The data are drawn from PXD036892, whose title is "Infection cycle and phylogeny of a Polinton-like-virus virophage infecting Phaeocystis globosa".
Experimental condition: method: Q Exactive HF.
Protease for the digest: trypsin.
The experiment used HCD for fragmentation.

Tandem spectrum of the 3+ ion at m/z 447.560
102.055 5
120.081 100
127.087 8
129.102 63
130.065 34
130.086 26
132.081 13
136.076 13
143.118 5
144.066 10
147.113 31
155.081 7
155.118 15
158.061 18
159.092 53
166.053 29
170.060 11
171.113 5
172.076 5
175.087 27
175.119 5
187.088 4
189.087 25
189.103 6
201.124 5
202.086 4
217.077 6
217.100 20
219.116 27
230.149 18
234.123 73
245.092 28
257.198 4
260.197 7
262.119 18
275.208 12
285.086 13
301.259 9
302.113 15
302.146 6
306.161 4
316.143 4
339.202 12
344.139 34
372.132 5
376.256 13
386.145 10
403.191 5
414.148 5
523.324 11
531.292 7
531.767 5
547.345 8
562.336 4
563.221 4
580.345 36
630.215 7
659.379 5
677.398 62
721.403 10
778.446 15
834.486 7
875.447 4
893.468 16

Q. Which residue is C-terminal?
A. Lysine (K)

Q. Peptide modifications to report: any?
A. Nope.

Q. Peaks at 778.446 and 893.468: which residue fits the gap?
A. The gap equals 115.022 and corresponds to aspartate (D), which has a residue mass of 115.027.

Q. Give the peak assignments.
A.
imm. F 120.081
a2 234.123
y1-18 129.102
y6 677.398
imm. W 159.092
y5 580.345
y1 147.113
b2-17 245.092
y1-17 130.086
b2 262.119
internal-TK 230.149
y8 893.468
internal-WD 302.113
y7 778.446
y3 376.256
y6^2+ 339.202
y2 275.208
y4 523.324
internal-PG-28 127.087
internal-PG 155.081
internal-PGFTK 531.292
y9-17^2+ 531.767
b4 563.221
y2-18 257.198
y5-18 562.336

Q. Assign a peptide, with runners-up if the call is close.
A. NFWDTPGFTKK 0.99

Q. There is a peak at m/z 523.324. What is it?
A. mz=523.324; ion=y4; description=the last 4 residues (FTKK), charge 1+

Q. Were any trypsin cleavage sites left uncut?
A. The chain stayed uncut after K10, which makes 1.